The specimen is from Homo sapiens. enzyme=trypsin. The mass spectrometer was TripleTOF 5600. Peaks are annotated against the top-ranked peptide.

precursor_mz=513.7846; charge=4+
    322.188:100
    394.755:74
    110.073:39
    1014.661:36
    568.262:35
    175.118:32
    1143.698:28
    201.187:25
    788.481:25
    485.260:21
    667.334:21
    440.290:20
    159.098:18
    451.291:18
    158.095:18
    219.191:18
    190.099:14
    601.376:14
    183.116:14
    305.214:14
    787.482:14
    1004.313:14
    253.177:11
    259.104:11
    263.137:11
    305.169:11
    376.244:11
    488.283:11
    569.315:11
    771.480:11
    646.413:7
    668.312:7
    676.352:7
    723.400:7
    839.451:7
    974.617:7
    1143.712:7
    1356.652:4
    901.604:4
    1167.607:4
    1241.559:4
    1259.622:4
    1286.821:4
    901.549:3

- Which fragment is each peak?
  322.188 y2, 394.755 b4 2+, 1014.661 b6, 568.262 y4, 175.118 y1, 1143.698 b7, 788.481 b4, 667.334 y5, 451.291 b5 2+, 158.095 y1-NH3, 305.214 intact tag, 771.480 b4-NH3

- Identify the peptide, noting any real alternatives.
  (itraq8)-IRVDIIENQVMDFR (99%)

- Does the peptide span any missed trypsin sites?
  Missed cleavages: 1; C-terminal to R2.

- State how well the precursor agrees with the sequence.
  m/z calculated: 513.7858. Resulting error: -2.3 ppm.